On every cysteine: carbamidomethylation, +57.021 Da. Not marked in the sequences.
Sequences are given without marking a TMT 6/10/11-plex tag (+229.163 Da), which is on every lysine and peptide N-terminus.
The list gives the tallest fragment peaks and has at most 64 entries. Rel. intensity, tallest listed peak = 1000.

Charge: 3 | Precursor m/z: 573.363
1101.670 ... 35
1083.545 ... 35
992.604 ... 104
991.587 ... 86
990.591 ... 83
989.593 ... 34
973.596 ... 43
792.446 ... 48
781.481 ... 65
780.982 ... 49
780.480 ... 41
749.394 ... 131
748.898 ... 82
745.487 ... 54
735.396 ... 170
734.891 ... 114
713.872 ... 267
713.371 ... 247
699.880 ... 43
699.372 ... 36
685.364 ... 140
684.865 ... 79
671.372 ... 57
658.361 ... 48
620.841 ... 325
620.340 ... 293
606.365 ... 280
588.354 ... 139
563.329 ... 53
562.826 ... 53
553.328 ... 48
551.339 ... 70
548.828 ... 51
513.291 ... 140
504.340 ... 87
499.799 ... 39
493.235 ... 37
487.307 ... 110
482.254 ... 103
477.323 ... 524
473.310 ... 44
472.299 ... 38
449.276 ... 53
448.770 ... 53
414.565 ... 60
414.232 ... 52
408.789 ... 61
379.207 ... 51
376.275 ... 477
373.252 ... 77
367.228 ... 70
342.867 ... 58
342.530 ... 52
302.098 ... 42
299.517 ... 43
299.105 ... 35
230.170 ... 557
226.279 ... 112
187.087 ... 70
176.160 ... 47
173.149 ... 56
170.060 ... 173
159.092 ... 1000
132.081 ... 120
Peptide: KASVEQLQK
Certainty: very likely
Calculated mass: 1717.0707 Da | Bonds covered: 5 of 8 | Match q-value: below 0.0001 | Source protein: Peptide-N(4)-(N-acetyl-beta-glucosaminyl)asparagine amidase (NGLY1, Q96IV0) | Order taken from the database: K1-S3, V4-E5
Annotation:
- 376.275: y1+
- 504.340: y2+
- 745.487: b3+
- 373.252: b3++
- 973.596: b5+
- 487.307: b5++
- 1101.670: b6+
- 551.339: b6++
- 230.170: whole tag

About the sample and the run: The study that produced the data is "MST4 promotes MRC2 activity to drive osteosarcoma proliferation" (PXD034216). Species: Homo sapiens. Sample details: strain: SaOS-2; material: osteosarcoma cells; tmt mix: MST4 overexpression and empty vector control, three replicates each. Protein digestion was performed with trypsin. These are HCD spectra acquired on Orbitrap Fusion.